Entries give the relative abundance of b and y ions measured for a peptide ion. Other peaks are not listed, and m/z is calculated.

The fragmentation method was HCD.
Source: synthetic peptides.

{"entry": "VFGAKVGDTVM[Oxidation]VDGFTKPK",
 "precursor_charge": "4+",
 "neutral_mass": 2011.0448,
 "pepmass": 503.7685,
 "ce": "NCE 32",
 "peak_list": [[147.113, 229, "y(1)"], [244.166, 558, "y(2)"], [247.144, 270, "b(2)"], [304.166, 45, "b(3)"], [339.203, 107, "y(6)(2+)"], [372.261, 154, "y(3)"], [396.716, 56, "y(7)(2+)"], [438.235, 180, "b(9)(2+)"], [446.250, 81, "y(8)(2+)"], [473.308, 310, "y(4)"], [487.769, 235, "b(10)(2+)"], [503.925, 114, "y(14)(3+)"], [519.768, 418, "y(9)(2+)"], [546.624, 44, "y(15)(3+)"], [569.302, 46, "y(10)(2+)"], [589.310, 146, "y(17)(3+)"], [610.821, 61, "b(12)(2+)"], [620.377, 160, "y(5)"], [638.333, 108, "y(18)(3+)"], [659.388, 56, "b(7)"], [677.398, 764, "y(6)"], [705.850, 152, "y(13)(2+)"], [755.385, 108, "y(14)(2+)"], [774.414, 126, "b(8)"], [792.425, 999, "y(7)"], [819.432, 50, "y(15)(2+)"], [875.462, 720, "b(9)"], [883.461, 42, "y(17)(2+)"], [891.493, 585, "y(8)"], [974.531, 274, "b(10)"], [1038.529, 263, "y(9)"]]}

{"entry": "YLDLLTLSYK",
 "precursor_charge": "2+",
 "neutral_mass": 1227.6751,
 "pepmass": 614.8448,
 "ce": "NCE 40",
 "peak_list": [[147.113, 999, "y(1)"], [277.155, 683, "b(2)"], [310.176, 575, "y(2)"], [392.182, 674, "b(3)"], [397.208, 979, "y(3)"], [505.266, 66, "b(4)"], [510.292, 528, "y(4)"], [611.340, 754, "y(5)"], [719.397, 55, "b(6)"], [724.424, 442, "y(6)"], [837.508, 244, "y(7)"], [952.535, 602, "y(8)"], [1065.619, 171, "y(9)"]]}

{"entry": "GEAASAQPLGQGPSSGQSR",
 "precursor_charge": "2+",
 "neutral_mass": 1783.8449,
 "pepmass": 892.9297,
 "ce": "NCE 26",
 "peak_list": [[175.119, 21, "y(1)"], [187.071, 12, "b(2)"], [258.108, 60, "b(3)"], [262.151, 35, "y(2)"], [329.146, 70, "b(4)"], [390.210, 12, "y(3)"], [416.178, 69, "b(5)"], [447.231, 45, "y(4)"], [480.728, 2, "y(10)(2+)"], [487.215, 131, "b(6)"], [534.263, 33, "y(5)"], [585.797, 87, "y(12)(2+)"], [615.273, 331, "b(7)"], [621.295, 6, "y(6)"], [649.826, 84, "y(13)(2+)"], [685.345, 37, "y(14)(2+)"], [712.326, 16, "b(8)"], [718.348, 88, "y(7)"], [728.861, 70, "y(15)(2+)"], [764.379, 57, "y(16)(2+)"], [775.369, 264, "y(8)"], [799.898, 54, "y(17)(2+)"], [825.410, 83, "b(9)"], [864.419, 9, "y(18)(2+)"], [882.432, 34, "b(10)"], [903.428, 57, "y(9)"], [960.449, 217, "y(10)"], [1010.490, 104, "b(11)"], [1067.512, 34, "b(12)"], [1073.533, 33, "y(11)"], [1170.586, 999, "y(12)"], [1251.596, 9, "b(14)"], [1298.645, 122, "y(13)"], [1338.628, 10, "b(15)"], [1369.682, 49, "y(14)"], [1456.714, 32, "y(15)"], [1523.708, 9, "b(17)"], [1527.751, 6, "y(16)"], [1610.740, 6, "b(18)"]]}

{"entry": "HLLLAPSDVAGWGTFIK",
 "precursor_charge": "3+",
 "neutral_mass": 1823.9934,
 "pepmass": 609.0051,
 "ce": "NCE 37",
 "peak_list": [[147.113, 163, "y(1)"], [251.150, 418, "b(2)"], [260.197, 129, "y(2)"], [274.681, 6, "b(5)(2+)"], [323.208, 12, "b(6)(2+)"], [364.234, 263, "b(3)"], [366.724, 6, "b(7)(2+)"], [376.211, 4, "y(6)(2+)"], [407.265, 164, "y(3)"], [424.237, 13, "b(8)(2+)"], [473.771, 10, "b(9)(2+)"], [477.318, 316, "b(4)"], [508.313, 71, "y(4)"], [548.355, 999, "b(5)"], [565.334, 260, "y(5)"], [732.440, 22, "b(7)"], [751.414, 105, "y(6)"], [808.435, 347, "y(7)"], [847.467, 401, "b(8)"], [879.472, 232, "y(8)"], [946.536, 37, "b(9)"], [978.541, 20, "y(9)"], [1017.573, 7, "b(10)"], [1074.594, 27, "b(11)"], [1093.568, 14, "y(10)"], [1180.600, 14, "y(11)"]]}

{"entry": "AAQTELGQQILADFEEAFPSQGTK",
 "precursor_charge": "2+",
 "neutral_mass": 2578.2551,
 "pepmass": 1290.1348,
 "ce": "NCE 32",
 "peak_list": [[143.081, 20, "b(2)"], [147.113, 12, "y(1)"], [248.160, 11, "y(2)"], [271.140, 56, "b(3)"], [305.182, 83, "y(3)"], [372.188, 43, "b(4)"], [433.241, 46, "y(4)"], [501.230, 93, "b(5)"], [520.273, 50, "y(5)"], [614.314, 87, "b(6)"], [617.325, 999, "y(6)"], [671.336, 39, "b(7)"], [764.394, 242, "y(7)"], [799.394, 77, "b(8)"], [835.431, 122, "y(8)"], [927.453, 101, "b(9)"], [964.473, 85, "y(9)"], [1040.537, 64, "b(10)"], [1093.516, 62, "y(10)"], [1153.621, 18, "b(11)"], [1240.584, 98, "y(11)"], [1355.611, 121, "y(12)"], [1426.649, 160, "y(13)"], [1539.733, 175, "y(14)"], [1652.817, 75, "y(15)"], [1780.875, 35, "y(16)"], [1908.934, 10, "y(17)"], [1965.955, 48, "y(18)"]]}

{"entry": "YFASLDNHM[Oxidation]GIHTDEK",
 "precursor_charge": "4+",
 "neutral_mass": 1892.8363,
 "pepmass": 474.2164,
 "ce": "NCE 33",
 "peak_list": [[147.113, 992, "y(1)"], [276.155, 999, "y(2)"], [311.139, 321, "b(2)"], [315.148, 63, "y(5)(2+)"], [316.148, 83, "y(8)(3+)"], [382.176, 38, "b(3)"], [391.182, 187, "y(3)"], [438.191, 56, "y(11)(3+)"], [475.886, 170, "y(12)(3+)"], [492.230, 429, "y(4)"], [504.896, 239, "y(13)(3+)"], [528.575, 136, "y(14)(3+)"], [542.248, 193, "y(9)(2+)"], [599.269, 281, "y(10)(2+)"], [629.289, 317, "y(5)"], [656.783, 619, "y(11)(2+)"], [713.325, 234, "y(12)(2+)"], [742.373, 51, "y(6)"], [756.841, 472, "y(13)(2+)"], [792.360, 129, "y(14)(2+)"], [799.394, 195, "y(7)"], [946.430, 115, "y(8)"]]}

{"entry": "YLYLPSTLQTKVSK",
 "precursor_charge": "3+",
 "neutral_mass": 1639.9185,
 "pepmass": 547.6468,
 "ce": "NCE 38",
 "peak_list": [[147.113, 139, "y(1)"], [234.145, 295, "y(2)"], [277.155, 999, "b(2)"], [333.213, 148, "y(3)"], [402.253, 36, "y(7)(2+)"], [440.218, 152, "b(3)"], [452.777, 57, "y(8)(2+)"], [461.308, 121, "y(4)"], [496.293, 99, "y(9)(2+)"], [544.819, 719, "y(10)(2+)"], [553.302, 21, "b(4)"], [562.356, 248, "y(5)"], [601.361, 53, "y(11)(2+)"], [690.414, 257, "y(6)"], [803.499, 192, "y(7)"], [904.546, 215, "y(8)"], [991.578, 320, "y(9)"], [1088.631, 359, "y(10)"], [1201.715, 14, "y(11)"]]}